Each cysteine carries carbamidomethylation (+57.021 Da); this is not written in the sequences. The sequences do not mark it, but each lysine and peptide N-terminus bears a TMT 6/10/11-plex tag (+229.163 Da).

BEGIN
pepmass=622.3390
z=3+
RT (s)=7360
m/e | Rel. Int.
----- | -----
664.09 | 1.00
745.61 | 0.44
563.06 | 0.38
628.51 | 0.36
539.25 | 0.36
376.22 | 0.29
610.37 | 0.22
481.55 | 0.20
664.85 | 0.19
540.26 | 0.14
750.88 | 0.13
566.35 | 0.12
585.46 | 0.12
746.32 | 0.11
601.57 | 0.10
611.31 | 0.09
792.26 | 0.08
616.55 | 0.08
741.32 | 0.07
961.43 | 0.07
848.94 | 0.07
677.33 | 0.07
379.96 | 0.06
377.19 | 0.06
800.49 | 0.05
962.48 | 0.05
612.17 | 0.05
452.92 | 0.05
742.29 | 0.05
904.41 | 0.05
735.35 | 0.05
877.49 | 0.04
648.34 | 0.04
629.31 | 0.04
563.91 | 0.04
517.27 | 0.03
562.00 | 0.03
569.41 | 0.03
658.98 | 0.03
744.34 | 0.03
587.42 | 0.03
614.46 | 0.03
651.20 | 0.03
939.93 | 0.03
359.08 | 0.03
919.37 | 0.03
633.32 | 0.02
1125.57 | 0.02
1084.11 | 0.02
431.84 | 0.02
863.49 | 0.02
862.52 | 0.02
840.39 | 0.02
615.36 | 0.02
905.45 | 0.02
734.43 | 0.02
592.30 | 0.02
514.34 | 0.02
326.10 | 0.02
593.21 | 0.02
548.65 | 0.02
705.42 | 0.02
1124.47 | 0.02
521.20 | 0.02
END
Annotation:
- 376.22: y1+ +K
- 539.25: y2+ +Y
- 610.37: y3+ +A
- 741.32: y4+ +M
- 904.41: y5+ +Y
- 566.35: y7++ +QV
- 734.43: b5+
- 862.52: b6+ +Q
- 431.84: b6++
- 961.43: b7+ +V
- 481.55: b7++
- 1124.47: b8+ +Y
- 563.06: b8++
- 628.51: b9++ +M
- 664.09: b10++ +A
- 745.61: b11++ +Y
- 377.19: y1+ isotope
- 540.26: y2+ isotope
- 611.31: y3+ isotope
- 905.45: y5+ isotope
- 962.48: b7+ isotope
Possible sequences:
1. GVNSFQVYMAYK	99%
PTMs: only the fixed ones | Elemental formula: C81[13C]8H135N17[15N]2O22S | Theoretical neutral mass: 1863.9959 Da | Error: -0.4 ppm | Order not fixed by the main ion series: G1-F5

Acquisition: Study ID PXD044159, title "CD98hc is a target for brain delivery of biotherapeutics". Origin (species): Homo sapiens. Protein cleavage by trypsin. For these measurements the instrument was Orbitrap Fusion and fragmentation was done by CID. Expect fragment mass errors of up to 0.5 m/z.